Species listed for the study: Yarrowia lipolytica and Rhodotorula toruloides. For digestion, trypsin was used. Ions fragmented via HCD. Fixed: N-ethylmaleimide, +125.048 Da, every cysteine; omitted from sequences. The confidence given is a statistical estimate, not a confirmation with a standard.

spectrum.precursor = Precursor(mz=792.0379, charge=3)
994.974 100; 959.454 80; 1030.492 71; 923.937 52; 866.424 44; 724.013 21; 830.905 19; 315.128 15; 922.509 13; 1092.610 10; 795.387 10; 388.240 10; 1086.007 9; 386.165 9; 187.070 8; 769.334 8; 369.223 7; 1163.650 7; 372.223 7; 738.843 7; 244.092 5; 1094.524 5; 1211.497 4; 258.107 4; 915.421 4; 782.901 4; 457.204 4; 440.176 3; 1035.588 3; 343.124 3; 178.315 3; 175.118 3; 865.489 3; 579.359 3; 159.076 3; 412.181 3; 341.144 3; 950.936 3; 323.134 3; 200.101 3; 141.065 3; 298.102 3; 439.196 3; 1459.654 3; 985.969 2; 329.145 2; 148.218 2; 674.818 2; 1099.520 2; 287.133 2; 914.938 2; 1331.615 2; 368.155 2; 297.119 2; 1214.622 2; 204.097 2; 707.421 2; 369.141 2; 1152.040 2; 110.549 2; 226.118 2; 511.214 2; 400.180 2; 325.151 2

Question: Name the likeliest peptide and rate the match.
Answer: ADQAAADAAIQTMNEQELDGRR
Posterior probability: 99%
Not ruled out: none in contention

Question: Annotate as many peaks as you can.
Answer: y18++ = 994.974; y17++ = 959.454; y19++ = 1030.492; y16++ = 923.937; y15++ = 866.424; y14++ = 830.905; b3 = 315.128; y13++ = 795.387; y3 = 388.240; y20-NH3++ = 1086.007; b4 = 386.165; b2 = 187.070; y12++ = 738.843; int. DQ = 244.092; y20++ = 1094.524; int. EQ = 258.107; y16-NH3++ = 915.421; b5 = 457.204; b5-NH3 = 440.176; y1 = 175.118; a2 = 159.076; y17-NH3++ = 950.936; int. QA = 200.101; b3-NH3 = 298.102; b5-H2O = 439.196; y12-NH3 = 1459.654; y18-H2O++ = 985.969; int. AAAD = 329.145; y11++ = 674.818; y9-NH3 = 1099.520; a3 = 287.133; y16-H2O++ = 914.938; b4-H2O = 368.155; b3-H2O = 297.119; b4-NH3 = 369.141; y21++ = 1152.040; b6-NH3 = 511.214